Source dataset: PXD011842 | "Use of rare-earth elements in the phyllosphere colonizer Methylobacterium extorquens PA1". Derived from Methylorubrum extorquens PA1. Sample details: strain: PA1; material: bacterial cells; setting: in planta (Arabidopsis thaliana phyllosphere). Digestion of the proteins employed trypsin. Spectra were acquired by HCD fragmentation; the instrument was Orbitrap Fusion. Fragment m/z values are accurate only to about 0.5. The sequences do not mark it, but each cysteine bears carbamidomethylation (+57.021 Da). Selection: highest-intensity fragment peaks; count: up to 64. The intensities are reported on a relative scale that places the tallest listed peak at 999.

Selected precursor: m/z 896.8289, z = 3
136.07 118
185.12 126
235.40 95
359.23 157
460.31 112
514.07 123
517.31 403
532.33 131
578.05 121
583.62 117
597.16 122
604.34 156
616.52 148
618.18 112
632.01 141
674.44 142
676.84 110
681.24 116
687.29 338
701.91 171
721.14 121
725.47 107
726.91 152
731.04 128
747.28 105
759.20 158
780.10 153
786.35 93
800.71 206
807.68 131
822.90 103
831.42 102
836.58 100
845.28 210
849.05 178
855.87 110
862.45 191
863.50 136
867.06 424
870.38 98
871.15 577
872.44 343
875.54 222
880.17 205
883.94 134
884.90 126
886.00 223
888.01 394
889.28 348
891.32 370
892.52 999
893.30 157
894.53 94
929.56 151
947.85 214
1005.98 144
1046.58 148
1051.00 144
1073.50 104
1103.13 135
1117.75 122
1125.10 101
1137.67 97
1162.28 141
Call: LTFSTDLKPAVAQAQAVFIAVGTPSR
Certainty: 90%
Close rivals: none found
Modifications: none
Formula: C122H198N32O36
Mass error: +0.1 ppm
Bond coverage: 6 of 25
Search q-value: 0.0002
Peak annotations:
359.23,y3
460.31,y4
517.31,y5
532.33,b5-H2O
616.52,y6
687.29,y7 or b13 2+
786.35,b15 2+
929.56,y9-H2O
1046.58,y10
1117.75,y11